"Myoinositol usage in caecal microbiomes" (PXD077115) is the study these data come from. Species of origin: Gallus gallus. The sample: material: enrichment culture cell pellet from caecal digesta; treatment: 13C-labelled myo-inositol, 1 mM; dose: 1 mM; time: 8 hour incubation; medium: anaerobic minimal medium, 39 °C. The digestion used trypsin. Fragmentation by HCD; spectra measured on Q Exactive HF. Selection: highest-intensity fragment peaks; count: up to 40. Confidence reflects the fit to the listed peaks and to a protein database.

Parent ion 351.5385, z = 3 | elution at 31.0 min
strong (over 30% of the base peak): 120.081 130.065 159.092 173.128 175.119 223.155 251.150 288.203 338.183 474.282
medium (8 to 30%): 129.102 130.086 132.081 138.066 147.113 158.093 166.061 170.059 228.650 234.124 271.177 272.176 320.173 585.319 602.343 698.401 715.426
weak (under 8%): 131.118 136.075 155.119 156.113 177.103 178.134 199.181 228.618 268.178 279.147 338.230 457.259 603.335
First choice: SLHLQWLR (high, 99%)
Modified residues: none
Chemical formula: C49H77N15O11
Intensity explained: 69%
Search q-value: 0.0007
Source protein: ATP-binding cassette sub-family B member 5 (ABCB5, A0A8V0X873)
Location: 1165-1172
Protein's organism: Gallus gallus
Neutral mass: 1051.594 Da
Order taken from the database: S1-H3
Fragment assignments: 158.093 (y1-NH3) | 159.092 (Imm-W) | 173.128 (a2) | 175.119 (y1) | 223.155 (int LH-CO) | 251.150 (int LH) | 271.177 (y2-NH3) | 288.203 (y2) | 320.173 (b3-H2O) | 338.183 (b3) | 457.259 (y3-NH3) | 474.282 (y3) | 585.319 (y4-NH3) | 602.343 (y4) | 698.401 (y5-NH3) | 715.426 (y5)